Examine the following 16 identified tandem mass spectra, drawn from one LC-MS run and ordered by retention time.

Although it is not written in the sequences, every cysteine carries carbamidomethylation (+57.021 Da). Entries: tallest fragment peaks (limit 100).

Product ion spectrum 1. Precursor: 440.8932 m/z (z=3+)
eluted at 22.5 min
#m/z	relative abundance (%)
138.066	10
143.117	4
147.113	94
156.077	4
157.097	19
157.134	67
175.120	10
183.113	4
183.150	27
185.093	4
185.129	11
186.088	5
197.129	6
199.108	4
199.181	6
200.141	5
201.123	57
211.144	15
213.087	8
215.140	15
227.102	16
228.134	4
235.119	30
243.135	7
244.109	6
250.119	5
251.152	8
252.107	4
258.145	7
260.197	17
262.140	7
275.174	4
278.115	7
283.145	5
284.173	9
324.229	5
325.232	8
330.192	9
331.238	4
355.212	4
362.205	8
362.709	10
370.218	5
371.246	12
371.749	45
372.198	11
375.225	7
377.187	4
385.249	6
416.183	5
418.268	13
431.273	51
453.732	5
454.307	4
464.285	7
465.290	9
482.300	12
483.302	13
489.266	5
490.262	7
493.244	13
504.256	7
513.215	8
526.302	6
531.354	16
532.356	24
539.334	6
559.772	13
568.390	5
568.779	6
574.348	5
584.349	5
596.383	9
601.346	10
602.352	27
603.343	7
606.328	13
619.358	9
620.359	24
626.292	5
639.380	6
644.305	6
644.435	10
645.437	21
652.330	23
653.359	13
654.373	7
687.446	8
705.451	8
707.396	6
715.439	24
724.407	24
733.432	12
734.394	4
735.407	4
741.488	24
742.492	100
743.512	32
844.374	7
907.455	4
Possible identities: {"ALETYHLMSQK": "99%"}
PTMs: none
Monoisotopic mass: 1319.6544 Da
Error: +2.6 ppm
Precursor neutral mass: 1319.658 Da
Matched peaks:
147.113	y(1)
157.134	a(2)
559.772	y(9)-18^2
493.244	y(4)
606.328	y(5)
185.129	b(2)
372.198	y(6)^2
362.205	y(3)
504.256	y(8)^2
258.145	y(2)-17
568.779	y(9)^2
453.732	y(7)^2
275.174	y(2)
Probably mixed in: HPIISALK [z=2] - b(2) 235.119, y(2) 260.197, y(4) 418.268, y(5) 531.354, b(6) 619.358, y(6) 644.435, y(7) 741.488

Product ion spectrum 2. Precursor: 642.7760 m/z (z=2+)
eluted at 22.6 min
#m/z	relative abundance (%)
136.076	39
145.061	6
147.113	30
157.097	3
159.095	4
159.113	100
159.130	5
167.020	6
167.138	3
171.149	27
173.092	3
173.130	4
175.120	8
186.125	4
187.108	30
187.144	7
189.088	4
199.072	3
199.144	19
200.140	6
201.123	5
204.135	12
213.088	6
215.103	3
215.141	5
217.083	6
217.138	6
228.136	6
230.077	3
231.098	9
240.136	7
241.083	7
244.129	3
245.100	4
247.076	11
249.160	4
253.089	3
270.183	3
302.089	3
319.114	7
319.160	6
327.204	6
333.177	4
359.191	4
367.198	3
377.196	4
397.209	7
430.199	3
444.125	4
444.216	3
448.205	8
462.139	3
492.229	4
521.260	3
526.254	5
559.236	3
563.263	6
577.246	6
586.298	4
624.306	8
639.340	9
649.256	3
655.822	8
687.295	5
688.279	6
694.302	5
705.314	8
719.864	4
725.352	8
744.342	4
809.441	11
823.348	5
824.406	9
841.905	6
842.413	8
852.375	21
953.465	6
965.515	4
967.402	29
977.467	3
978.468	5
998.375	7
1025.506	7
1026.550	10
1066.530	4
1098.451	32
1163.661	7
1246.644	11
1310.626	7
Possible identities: {"SVMDFQEEDGK": "99%"}
PTMs: none
Monoisotopic mass: 1283.5340 Da
Error: +2.7 ppm
Precursor neutral mass: 1283.537 Da
Matched peaks:
159.113	a(2)
1098.451	y(9)
147.113	y(1)
187.108	b(2)
967.402	y(8)
852.375	y(7)
204.135	y(2)
448.205	y(4)
577.246	y(5)
688.279	y(6)-17
319.160	y(3)
687.295	y(6)-18
186.125	y(2)-18
559.236	y(5)-18
Probably mixed in: SGVDEKPM[+15.9949]IEVTYQGEK [z=3] - b(2) 145.061, b(3) 244.129, y(3) 333.177, y(6) 725.352, y(8) 953.465, y(11) 1310.626

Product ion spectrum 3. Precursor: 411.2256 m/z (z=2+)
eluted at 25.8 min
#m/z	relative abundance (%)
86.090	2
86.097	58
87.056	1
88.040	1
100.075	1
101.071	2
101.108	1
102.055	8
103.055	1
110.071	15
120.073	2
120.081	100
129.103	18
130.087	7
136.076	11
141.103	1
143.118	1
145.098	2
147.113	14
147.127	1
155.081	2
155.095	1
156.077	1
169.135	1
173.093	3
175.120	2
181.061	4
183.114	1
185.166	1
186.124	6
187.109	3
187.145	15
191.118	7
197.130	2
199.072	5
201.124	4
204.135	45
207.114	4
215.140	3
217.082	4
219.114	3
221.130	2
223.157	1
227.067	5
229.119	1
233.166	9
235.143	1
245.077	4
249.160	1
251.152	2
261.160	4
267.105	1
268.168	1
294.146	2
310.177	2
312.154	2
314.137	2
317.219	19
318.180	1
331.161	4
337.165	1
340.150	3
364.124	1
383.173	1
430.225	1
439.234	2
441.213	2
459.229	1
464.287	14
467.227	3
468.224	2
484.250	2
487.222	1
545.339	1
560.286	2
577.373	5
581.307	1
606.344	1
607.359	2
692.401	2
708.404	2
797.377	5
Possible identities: {"EDLFIGK": "99%"}
PTMs: none
Monoisotopic mass: 820.4331 Da
Error: +4.4 ppm
Precursor neutral mass: 820.437 Da
Matched peaks:
120.081	immonium F
86.097	immonium L/I
204.135	y(2)
317.219	y(3)
129.103	y(1)-18
147.113	y(1)
464.287	y(4)
233.166	int(LF-28)
102.055	a(1)
130.087	y(1)-17
186.124	y(2)-18
577.373	y(5)
227.067	b(2)-18
261.160	int(LF)
217.082	a(2)
245.077	b(2)
201.124	int(DL-28)
187.109	y(2)-17
340.150	b(3)-18
692.401	y(6)
229.119	int(DL)
101.108	immonium K
88.040	immonium D
487.222	b(4)-18
318.180	int(FIG)

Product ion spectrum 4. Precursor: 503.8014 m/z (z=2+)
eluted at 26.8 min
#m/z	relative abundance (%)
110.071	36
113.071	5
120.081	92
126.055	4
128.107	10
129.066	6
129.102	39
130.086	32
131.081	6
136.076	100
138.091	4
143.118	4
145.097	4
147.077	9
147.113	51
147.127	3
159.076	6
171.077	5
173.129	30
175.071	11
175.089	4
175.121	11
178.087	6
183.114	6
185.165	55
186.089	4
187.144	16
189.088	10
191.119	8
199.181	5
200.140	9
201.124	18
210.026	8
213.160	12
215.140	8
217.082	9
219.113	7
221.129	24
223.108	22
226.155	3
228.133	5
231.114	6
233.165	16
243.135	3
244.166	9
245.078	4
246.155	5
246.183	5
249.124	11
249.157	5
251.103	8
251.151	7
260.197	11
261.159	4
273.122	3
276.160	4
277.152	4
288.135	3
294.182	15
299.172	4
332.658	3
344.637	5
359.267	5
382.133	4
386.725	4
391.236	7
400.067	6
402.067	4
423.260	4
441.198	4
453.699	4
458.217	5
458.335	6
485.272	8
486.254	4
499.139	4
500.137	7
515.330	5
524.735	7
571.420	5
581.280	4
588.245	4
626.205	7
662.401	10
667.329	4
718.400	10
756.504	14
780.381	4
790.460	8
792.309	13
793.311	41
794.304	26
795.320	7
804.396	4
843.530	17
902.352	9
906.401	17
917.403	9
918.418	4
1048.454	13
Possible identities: {"YSGQLVLVK": "99%"}
PTMs: none
Monoisotopic mass: 1005.5859 Da
Error: +2.3 ppm
Precursor neutral mass: 1005.588 Da
Matched peaks:
136.076	immonium Y
147.113	y(1)
129.102	y(1)-18
130.086	y(1)-17
223.108	a(2)
843.530	y(8)
756.504	y(7)
251.103	b(2)
458.335	y(4)
359.267	y(3)
246.183	y(2)
571.420	y(5)
299.172	int(GQL)
273.122	int(SGQ)

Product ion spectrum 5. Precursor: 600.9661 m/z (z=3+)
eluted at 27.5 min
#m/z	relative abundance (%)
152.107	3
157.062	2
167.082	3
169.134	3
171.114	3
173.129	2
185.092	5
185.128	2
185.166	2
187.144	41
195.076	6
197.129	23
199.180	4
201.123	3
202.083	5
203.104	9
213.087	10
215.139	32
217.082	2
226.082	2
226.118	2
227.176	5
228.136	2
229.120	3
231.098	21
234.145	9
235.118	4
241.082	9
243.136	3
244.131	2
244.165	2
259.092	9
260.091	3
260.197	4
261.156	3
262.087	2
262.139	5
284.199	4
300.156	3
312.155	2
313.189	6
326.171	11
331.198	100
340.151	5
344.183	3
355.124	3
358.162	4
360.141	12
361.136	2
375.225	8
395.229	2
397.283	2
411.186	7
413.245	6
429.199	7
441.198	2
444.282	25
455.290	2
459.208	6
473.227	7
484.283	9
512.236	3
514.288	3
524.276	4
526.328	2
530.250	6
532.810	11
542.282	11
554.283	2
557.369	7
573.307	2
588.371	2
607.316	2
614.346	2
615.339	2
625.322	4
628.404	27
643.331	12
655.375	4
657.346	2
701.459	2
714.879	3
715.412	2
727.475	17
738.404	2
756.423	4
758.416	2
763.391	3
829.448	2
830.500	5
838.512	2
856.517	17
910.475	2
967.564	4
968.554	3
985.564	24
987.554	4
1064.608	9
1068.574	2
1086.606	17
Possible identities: {"EENSNYPHELLNTIK": "90%"}
PTMs: none
Monoisotopic mass: 1799.8690 Da
Error: +4.1 ppm
Precursor neutral mass: 1799.876 Da
Matched peaks:
231.098	a(2)
532.810	y(9)^2
259.092	b(2)
484.283	y(8)^2
241.082	b(2)-18
1064.608	y(9)
830.500	y(7)
967.564	y(8)
260.197	y(2)
355.124	b(3)-18
763.391	y(13)-17^2
714.879	y(12)^2
614.346	y(10)^2
588.371	y(5)
701.459	y(6)
Probably mixed in: ITEEVAIIPSK [z=2] - b(2) 215.139, y(2) 234.145, y(3) 331.198, b(3) 344.183, y(4) 444.282, b(4) 473.227, y(5) 557.369, y(6) 628.404, b(6) 643.331, y(7) 727.475, y(8) 856.517, y(9) 985.564, y(10) 1086.606

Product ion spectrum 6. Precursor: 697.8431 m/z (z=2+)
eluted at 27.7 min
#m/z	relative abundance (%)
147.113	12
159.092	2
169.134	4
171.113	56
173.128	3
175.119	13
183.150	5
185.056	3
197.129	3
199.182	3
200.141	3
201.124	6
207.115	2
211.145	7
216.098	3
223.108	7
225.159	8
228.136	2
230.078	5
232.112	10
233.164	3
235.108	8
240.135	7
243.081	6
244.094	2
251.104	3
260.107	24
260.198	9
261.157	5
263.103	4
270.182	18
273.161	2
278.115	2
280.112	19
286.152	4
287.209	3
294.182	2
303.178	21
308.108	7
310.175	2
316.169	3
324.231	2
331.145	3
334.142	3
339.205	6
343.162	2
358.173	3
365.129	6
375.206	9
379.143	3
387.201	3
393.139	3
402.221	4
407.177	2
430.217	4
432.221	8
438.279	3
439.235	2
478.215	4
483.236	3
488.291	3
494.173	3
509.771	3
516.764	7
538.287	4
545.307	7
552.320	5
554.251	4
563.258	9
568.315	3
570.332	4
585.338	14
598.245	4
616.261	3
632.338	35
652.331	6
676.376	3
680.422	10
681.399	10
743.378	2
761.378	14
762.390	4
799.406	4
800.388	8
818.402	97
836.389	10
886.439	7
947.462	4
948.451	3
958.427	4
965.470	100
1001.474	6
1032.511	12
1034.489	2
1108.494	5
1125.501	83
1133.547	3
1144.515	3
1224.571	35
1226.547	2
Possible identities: {"AVVCFGESLEQR": "99%"}
PTMs: only the fixed ones
Monoisotopic mass: 1393.6660 Da
Error: +4.0 ppm
Precursor neutral mass: 1393.672 Da
Matched peaks:
965.470	y(8)
818.402	y(7)
1125.501	y(9)
171.113	b(2)
1224.571	y(10)
632.338	y(5)
260.107	int(VC)
303.178	y(2)
280.112	int(CF-28)
270.182	b(3)
761.378	y(6)
175.119	y(1)
232.112	int(VC-28)
563.258	y(9)^2
432.221	y(3)
800.388	y(7)-18
545.307	y(4)
308.108	int(CF)
201.124	int(SL)
365.129	int(CFG)
430.217	b(4)
286.152	y(2)-17
402.221	a(4)
554.251	y(9)-18^2
947.462	y(8)-18
494.173	int(CFGE)
948.451	y(8)-17
173.128	int(SL-28)
483.236	y(8)^2
334.142	int(FGE)
407.177	int(VCF)

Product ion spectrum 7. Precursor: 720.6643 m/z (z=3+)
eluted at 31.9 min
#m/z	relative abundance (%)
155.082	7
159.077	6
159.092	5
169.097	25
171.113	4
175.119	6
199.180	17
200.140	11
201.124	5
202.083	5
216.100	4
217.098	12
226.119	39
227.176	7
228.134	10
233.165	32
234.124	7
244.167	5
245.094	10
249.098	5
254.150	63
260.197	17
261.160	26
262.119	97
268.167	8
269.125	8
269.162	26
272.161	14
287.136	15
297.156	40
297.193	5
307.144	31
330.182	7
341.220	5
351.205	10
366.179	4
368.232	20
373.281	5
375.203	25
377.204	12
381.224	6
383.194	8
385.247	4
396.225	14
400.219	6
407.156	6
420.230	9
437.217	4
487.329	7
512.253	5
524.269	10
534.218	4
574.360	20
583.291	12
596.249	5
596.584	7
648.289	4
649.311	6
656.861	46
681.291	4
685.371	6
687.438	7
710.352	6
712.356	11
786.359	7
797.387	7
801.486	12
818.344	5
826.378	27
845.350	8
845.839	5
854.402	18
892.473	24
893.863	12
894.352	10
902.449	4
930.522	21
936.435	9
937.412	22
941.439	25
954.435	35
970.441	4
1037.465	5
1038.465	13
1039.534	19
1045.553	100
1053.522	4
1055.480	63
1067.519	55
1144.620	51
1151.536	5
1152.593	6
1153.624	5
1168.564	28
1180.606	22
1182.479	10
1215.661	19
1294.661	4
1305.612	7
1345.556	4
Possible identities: {"FLLPTENYSYNHFDEDR": "90%"}
PTMs: none
Monoisotopic mass: 2158.9596 Da
Error: +5.3 ppm
Precursor neutral mass: 2158.971 Da
Matched peaks:
233.165	a(2)
261.160	b(2)
893.863	y(14)^2
1182.479	y(9)
845.350	y(13)^2
596.584	y(14)^3 isotope
175.119	y(1)
596.249	y(14)^3
818.344	y(6)
1345.556	y(10)
681.291	y(5)
534.218	y(4)
Probably mixed in: AGPAVDENISNILK [z=2] - b(3) 226.119, y(2) 260.197, b(4) 297.156, y(3) 373.281, b(5) 396.225, y(4) 487.329, y(5) 574.360, y(6) 687.438, y(7) 801.486, y(8) 930.522, y(9) 1045.553, y(10) 1144.620, y(11) 1215.661, b(13) 1294.661

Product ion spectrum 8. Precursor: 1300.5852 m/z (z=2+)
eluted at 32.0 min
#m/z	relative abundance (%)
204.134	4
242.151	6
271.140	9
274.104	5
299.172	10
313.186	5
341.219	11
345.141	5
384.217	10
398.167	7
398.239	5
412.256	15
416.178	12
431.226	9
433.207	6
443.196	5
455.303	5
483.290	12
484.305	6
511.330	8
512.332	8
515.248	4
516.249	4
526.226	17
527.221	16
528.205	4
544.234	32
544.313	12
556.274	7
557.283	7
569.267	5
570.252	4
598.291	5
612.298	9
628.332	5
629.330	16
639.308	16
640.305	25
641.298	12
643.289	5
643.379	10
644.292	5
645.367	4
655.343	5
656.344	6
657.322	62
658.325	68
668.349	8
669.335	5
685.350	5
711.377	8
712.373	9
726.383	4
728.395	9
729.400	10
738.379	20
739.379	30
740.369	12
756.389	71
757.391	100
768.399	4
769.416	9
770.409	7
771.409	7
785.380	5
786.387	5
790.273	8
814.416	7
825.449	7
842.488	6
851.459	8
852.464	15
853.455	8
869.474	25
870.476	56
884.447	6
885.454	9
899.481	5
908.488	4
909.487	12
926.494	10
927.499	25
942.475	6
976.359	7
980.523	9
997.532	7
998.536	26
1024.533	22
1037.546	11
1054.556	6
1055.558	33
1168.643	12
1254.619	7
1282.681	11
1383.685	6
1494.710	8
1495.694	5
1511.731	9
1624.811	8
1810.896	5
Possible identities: {"DTEDEEAWIQETEPSATSTYLGK": "90%"}
PTMs: none
Monoisotopic mass: 2599.1450 Da
Error: +4.2 ppm
Precursor neutral mass: 2599.156 Da
Matched peaks:
1024.533	y(10)
769.416	y(7)
1511.731	y(14)
1624.811	y(15)
790.273	b(7)
1494.710	y(14)-17
668.349	y(6)
976.359	b(8)
1254.619	y(12)
1383.685	y(13)
1810.896	y(16)
204.134	y(2)

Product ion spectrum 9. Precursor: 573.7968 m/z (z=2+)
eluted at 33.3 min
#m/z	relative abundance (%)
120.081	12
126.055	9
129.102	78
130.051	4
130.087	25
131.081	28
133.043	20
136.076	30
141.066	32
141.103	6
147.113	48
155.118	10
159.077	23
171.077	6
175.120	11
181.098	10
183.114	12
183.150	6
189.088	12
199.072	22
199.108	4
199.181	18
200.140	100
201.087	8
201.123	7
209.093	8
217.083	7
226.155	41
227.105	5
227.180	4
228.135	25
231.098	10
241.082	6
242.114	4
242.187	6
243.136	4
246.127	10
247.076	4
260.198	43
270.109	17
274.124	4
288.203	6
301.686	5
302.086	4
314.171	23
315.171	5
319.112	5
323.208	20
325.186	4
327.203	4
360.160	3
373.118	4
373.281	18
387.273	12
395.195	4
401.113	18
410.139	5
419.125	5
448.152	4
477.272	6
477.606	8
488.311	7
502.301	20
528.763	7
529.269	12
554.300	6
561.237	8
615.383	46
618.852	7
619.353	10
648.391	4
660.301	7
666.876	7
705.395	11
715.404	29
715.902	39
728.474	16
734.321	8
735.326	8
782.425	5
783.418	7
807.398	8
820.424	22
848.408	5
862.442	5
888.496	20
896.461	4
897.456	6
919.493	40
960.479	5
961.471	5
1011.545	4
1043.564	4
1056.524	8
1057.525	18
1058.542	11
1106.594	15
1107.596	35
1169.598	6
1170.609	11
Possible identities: {"EECILDVIR": "90%"}
PTMs: only the fixed ones
Monoisotopic mass: 1145.5751 Da
Error: +3.5 ppm
Precursor neutral mass: 1145.579 Da
Matched peaks:
615.383	y(5)
133.043	immonium C(cam)
502.301	y(4)
888.496	y(7)
401.113	b(3)-18
728.474	y(6)
387.273	y(3)
175.120	y(1)
231.098	a(2)
241.082	b(2)-18
288.203	y(2)
419.125	b(3)
243.136	y(4)-17^2
Probably mixed in: NIVDMSNLIK [z=2] - y(1) 147.113, b(2) 228.135, y(2) 260.198, b(3) 327.203, y(3) 373.281, b(6) 660.301, y(6) 705.395, y(7) 820.424, y(8) 919.493

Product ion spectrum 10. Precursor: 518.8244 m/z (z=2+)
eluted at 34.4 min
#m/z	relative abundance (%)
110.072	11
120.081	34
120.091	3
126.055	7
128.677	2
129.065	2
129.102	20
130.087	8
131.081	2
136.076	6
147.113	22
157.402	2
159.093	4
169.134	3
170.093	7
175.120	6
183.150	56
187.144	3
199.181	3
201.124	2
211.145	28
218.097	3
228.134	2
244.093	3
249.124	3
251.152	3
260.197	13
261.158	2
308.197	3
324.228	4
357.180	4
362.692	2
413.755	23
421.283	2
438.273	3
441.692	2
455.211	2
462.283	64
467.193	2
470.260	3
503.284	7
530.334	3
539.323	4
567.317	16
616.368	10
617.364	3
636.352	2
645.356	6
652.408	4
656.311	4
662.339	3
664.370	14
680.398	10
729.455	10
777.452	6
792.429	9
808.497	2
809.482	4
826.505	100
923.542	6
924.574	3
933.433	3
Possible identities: {"LPPLLNEIK": "99%"}
PTMs: none
Monoisotopic mass: 1035.6328 Da
Error: +1.4 ppm
Precursor neutral mass: 1035.634 Da
Matched peaks:
826.505	y(7)
462.283	y(8)^2
183.150	a(2)
211.145	b(2)
413.755	y(7)^2
147.113	y(1)
129.102	y(1)-18
567.317	int(PLLNE)
664.370	int(PPLLNE)
260.197	y(2)
616.368	y(5)
680.398	int(PLLNEI)
729.455	y(6)
130.087	y(1)-17
503.284	y(4)
777.452	b(7)
357.180	int(LNE)
324.228	int(PLL)
809.482	y(7)-17
438.273	int(PLLN)
308.197	b(3)
470.260	int(LLNE)
244.093	int(NE)
421.283	b(4)
808.497	y(7)-18
228.134	int(LN)

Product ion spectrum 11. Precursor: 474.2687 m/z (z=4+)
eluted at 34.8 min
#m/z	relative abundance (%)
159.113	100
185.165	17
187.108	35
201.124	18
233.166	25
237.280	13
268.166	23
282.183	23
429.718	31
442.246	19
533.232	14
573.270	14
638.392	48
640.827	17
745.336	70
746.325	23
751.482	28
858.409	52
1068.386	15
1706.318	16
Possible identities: {"IDKPIAIVSVLGDMHTGK": "90%"}
PTMs: none
Monoisotopic mass: 1893.0394 Da
Error: +3.3 ppm
Precursor neutral mass: 1893.046 Da
Matched peaks:
745.336	y(7)
858.409	y(8)
638.392	b(6)
187.108	y(2)-17
429.718	y(8)^2
751.482	b(7)
282.183	int(PIA)
442.246	y(4)
201.124	a(2)

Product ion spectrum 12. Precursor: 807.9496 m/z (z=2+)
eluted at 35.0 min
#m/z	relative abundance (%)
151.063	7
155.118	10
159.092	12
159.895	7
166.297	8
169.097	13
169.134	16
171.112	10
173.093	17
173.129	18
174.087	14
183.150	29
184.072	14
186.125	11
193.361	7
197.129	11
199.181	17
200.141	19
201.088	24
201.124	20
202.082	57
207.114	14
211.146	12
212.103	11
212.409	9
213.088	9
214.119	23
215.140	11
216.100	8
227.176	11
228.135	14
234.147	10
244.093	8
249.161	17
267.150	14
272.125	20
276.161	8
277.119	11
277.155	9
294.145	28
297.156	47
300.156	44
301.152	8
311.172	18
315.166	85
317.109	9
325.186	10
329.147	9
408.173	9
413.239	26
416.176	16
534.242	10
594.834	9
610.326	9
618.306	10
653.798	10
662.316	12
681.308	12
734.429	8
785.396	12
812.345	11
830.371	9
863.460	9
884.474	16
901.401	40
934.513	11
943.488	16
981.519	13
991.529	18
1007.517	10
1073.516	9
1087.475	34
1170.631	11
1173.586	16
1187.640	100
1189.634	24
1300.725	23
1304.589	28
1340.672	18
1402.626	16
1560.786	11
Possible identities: {"NSILPVQENNFLVK": "90%"}
PTMs: none
Monoisotopic mass: 1613.8777 Da
Error: +4.3 ppm
Precursor neutral mass: 1613.885 Da
Matched peaks:
1187.640	y(10)
315.166	b(3)
202.082	b(2)
297.156	b(3)-18
1300.725	y(11)
991.529	y(8)
174.087	a(2)
184.072	b(2)-18
1170.631	y(10)-17
325.186	int(PVQ)
863.460	y(7)
734.429	y(6)

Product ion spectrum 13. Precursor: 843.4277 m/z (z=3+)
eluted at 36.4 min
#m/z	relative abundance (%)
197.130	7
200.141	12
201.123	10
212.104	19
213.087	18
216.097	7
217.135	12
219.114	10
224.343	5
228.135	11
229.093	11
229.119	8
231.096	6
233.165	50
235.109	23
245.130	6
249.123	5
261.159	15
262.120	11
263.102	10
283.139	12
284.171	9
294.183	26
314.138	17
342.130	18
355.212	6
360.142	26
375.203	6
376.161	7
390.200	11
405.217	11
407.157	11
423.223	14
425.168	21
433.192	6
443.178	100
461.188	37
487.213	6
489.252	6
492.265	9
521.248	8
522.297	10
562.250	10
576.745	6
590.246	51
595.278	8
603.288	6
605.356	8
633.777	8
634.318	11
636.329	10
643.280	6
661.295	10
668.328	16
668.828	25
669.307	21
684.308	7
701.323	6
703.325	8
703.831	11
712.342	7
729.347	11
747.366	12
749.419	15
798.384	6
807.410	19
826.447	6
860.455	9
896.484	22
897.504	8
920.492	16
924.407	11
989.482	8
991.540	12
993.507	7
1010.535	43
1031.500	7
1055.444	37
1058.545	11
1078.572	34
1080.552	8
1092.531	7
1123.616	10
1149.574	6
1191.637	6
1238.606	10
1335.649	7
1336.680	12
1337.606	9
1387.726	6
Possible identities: {"FINDKEIESTNNLNFNIVEFK": "99%"}
PTMs: none
Monoisotopic mass: 2527.2595 Da
Error: +0.7 ppm
Precursor neutral mass: 2527.261 Da
Matched peaks:
233.165	a(2)
1010.535	y(8)
294.183	y(2)
896.484	y(7)
261.159	b(2)
749.419	y(6)
423.223	y(3)
747.366	b(6)
703.831	b(12)^2 isotope
729.347	b(6)-18
405.217	y(3)-18
522.297	y(4)
1123.616	y(9)
860.455	b(7)
703.325	b(12)^2
989.482	b(8)
993.507	y(8)-17
376.161	int(NFN)
487.213	int(NDKE)
375.203	b(3)

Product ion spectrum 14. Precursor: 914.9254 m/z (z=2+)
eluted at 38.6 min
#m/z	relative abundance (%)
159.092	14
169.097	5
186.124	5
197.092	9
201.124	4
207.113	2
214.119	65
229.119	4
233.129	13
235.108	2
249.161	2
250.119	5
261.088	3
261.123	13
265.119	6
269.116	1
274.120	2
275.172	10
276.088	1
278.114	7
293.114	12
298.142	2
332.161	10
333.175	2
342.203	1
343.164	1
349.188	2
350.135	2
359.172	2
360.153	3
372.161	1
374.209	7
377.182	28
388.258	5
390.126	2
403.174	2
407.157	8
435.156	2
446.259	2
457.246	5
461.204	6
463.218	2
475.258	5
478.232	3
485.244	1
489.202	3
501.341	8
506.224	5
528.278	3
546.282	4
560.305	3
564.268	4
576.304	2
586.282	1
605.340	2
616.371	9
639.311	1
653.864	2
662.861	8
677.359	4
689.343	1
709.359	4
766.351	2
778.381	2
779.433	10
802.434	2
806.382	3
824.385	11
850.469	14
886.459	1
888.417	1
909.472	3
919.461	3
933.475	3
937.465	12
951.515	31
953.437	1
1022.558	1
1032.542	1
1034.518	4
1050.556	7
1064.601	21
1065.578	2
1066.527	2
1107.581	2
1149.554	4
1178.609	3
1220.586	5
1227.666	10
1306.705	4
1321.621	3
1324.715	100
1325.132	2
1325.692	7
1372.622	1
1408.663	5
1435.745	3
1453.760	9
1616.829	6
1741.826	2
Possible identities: {"FSWSTADTMLENLGEK": "90%"}
PTMs: none
Monoisotopic mass: 1827.8349 Da
Error: +0.7 ppm
Precursor neutral mass: 1827.836 Da
Matched peaks:
159.092	immonium W
1220.586	y(11)
1408.663	y(13)
1149.554	y(10)
1034.518	y(9)
1321.621	y(12)
933.475	y(8)
560.305	y(5)
207.113	a(2)
446.259	y(4)
403.174	b(3)-18
802.434	y(7)
235.108	b(2)
333.175	y(3)
689.343	y(6)
Probably mixed in: VNYEPYLTAYDLIGAK [z=2] - b(2) 214.119, y(3) 275.172, b(3) 377.182, y(4) 388.258, y(5) 501.341, b(4) 506.224, y(6) 616.371, y(7) 779.433, y(8) 850.469, y(9) 951.515, y(10) 1064.601, y(11) 1227.666, y(12) 1324.715, y(13) 1453.760, y(14) 1616.829

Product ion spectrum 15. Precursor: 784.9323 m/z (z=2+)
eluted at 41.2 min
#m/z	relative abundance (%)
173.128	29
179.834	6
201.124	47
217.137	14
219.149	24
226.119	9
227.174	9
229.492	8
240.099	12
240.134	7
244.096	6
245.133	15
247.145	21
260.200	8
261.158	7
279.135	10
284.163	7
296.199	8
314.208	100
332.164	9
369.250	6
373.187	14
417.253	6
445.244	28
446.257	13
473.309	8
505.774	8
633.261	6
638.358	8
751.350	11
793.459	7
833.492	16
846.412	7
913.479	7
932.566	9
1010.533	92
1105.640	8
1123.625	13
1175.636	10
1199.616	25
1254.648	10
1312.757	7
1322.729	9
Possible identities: {"VFFDQVNFVNVIK": "90%"}
PTMs: none
Monoisotopic mass: 1567.8399 Da
Error: +6.5 ppm
Precursor neutral mass: 1567.850 Da
Matched peaks:
219.149	a(2)
247.145	b(2)
833.492	y(7)
1175.636	y(10)
932.566	y(8)
1322.729	y(11)
473.309	y(4)
260.200	y(2)
417.253	y(7)^2
Probably mixed in: SLIMIPQFYNTIK [z=2] - b(2) 201.124, b(3) 314.208, y(5) 638.358, y(7) 913.479, y(8) 1010.533, y(9) 1123.625

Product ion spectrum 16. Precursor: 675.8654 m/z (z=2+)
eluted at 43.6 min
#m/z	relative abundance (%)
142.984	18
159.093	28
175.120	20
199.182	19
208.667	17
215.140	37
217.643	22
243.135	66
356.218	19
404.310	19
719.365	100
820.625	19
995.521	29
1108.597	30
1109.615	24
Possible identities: {"IELYIPNFWR": "90%"}
PTMs: none
Monoisotopic mass: 1349.7132 Da
Error: +2.2 ppm
Precursor neutral mass: 1349.716 Da
Matched peaks:
719.365	y(5)
243.135	b(2)
215.140	a(2)
1108.597	y(8)
995.521	y(7)
159.093	immonium W
175.120	y(1)
356.218	b(3)

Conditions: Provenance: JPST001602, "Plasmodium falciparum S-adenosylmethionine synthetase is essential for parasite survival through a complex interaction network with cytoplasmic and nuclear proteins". Proteins were proteolysed with trypsin. Fragmentation mode: HCD.